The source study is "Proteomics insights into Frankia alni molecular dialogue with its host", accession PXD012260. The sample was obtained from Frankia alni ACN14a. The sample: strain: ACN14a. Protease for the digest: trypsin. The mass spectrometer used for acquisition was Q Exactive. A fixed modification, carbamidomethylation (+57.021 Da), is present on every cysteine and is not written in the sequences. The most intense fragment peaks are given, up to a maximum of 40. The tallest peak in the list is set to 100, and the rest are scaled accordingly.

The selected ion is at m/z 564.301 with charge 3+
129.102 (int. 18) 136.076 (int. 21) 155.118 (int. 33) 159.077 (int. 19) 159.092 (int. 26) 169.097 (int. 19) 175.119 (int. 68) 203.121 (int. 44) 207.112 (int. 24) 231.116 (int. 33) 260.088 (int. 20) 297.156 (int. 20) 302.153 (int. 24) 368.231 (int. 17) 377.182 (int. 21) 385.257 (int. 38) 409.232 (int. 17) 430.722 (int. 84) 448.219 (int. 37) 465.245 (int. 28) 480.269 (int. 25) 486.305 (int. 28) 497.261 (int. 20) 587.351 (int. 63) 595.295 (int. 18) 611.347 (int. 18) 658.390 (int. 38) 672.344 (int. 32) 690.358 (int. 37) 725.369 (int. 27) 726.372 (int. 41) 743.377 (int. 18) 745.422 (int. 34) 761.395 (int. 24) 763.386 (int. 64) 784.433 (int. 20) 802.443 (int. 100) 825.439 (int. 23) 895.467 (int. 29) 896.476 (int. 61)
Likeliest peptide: QPAPAPAGAQGSATTPLR
Confidence: 99%
Chemical formula: C72H119N23O24
Monoisotopic mass: 1689.8798 Da
Share of listed intensity explained: 48%
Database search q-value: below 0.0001
Protein: 2-oxoglutarate dehydrogenase, E1 component (SucA) (sucA, Q0RD67)
Residues: 152-169
Marked peaks:
- SA internal, 159.077
- PA internal, 169.097
- y1+, 175.119
- b3+, 297.156
- y3-NH3+, 368.231
- b4-NH3+, 377.182
- y3+, 385.257
- b5-NH3+, 448.219
- b5+, 465.245
- y4+, 486.305
- y5+, 587.351
- y6+, 658.390
- b8-H2O+, 672.344
- b8+, 690.358
- y7+, 745.422
- b9+, 761.395
- y8-H2O+, 784.433
- y8+, 802.443